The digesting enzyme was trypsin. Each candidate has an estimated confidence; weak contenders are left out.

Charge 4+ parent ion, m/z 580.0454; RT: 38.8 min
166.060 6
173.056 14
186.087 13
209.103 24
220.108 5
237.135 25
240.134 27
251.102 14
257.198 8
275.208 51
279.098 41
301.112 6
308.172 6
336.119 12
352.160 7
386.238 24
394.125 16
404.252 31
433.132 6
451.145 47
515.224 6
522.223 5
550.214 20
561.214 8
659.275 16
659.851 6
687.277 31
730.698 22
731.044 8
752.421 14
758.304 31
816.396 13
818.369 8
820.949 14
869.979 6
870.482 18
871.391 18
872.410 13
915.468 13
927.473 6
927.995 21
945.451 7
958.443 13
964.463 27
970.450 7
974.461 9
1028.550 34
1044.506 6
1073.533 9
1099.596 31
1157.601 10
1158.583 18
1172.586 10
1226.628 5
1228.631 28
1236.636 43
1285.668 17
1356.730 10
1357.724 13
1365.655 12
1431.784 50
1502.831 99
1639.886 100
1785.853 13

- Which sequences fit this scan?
  GAGDYDVHALVVRPSNFDEKK, near certain, 99%

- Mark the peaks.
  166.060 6 ?
173.056 14 ?
186.087 13 b(3)
209.103 24 ?
220.108 5 ?
237.135 25 ?
240.134 27 ?
251.102 14 ?
257.198 8 y(2)-H2O
275.208 51 y(2)
279.098 41 ?
301.112 6 b(4)
308.172 6 int(VHA)
336.119 12 int(GDY)
352.160 7 int(DVH)
386.238 24 y(3)-H2O
394.125 16 int(DYD)
404.252 31 y(3)
433.132 6 ?
451.145 47 int(GDYD)
515.224 6 int(YDVH)
522.223 5 ?
550.214 20 ?
561.214 8 ?
659.275 16 ?
659.851 6 y(11)++
687.277 31 ?
730.698 22 ?
731.044 8 ?
752.421 14 ?
758.304 31 ?
816.396 13 ?
818.369 8 ?
820.949 14 ?
869.979 6 y(15)++
870.482 18 ?
871.391 18 ?
872.410 13 ?
915.468 13 ?
927.473 6 ?
927.995 21 ?
945.451 7 ?
958.443 13 ?
964.463 27 y(8)
970.450 7 ?
974.461 9 ?
1028.550 34 ?
1044.506 6 ?
1073.533 9 ?
1099.596 31 ?
1157.601 10 ?
1158.583 18 ?
1172.586 10 ?
1226.628 5 ?
1228.631 28 ?
1236.636 43 ?
1285.668 17 ?
1356.730 10 ?
1357.724 13 ?
1365.655 12 ?
1431.784 50 y(12)
1502.831 99 y(13)
1639.886 100 y(14)
1785.853 13 ?

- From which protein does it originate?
  Dipeptidyl-peptidase V (SMACR_04565, A0A8S9A5Q7), residues 480 to 500.

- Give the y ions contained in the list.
  y2, y3, y8, y11, y12, y13, y14 and y15.